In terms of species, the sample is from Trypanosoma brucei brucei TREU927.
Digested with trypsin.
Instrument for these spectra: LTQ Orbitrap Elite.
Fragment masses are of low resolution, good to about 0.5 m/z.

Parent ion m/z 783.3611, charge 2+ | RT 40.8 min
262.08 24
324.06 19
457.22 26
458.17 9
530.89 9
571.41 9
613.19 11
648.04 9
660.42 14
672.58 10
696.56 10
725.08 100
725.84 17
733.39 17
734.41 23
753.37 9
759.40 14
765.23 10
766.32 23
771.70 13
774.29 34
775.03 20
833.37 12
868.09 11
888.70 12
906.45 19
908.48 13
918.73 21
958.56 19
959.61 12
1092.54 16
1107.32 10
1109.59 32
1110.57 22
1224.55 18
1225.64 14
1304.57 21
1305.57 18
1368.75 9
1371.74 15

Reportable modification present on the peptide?
None.

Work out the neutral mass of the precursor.
(m/z − 1.00728) × 2 = 1564.708 Da.

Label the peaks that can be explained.
262.08 -> y2 +SR, 733.39 -> y6, 1109.59 -> y10, 1224.55 -> y11 +D, 1371.74 -> y12 +F, 457.22 -> b4, 734.41 -> b7 +GGY, 833.37 -> b8 +V, 1304.57 -> b12, 696.56 -> b13 2+ +S, 1092.54 -> y10-NH3, 774.29 -> parent-H2O 2+, 458.17 -> b4 iso1, 1110.57 -> y10 iso1, 1225.64 -> y11 iso1, 1305.57 -> b12 iso1

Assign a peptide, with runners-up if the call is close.
* HGFDGGYVWLGDSR - 99%

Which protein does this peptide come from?
Large ribosomal subunit protein uL3m (Tb03.5L5.850, Q580R4), residues 262 to 275.

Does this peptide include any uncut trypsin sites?
There are none.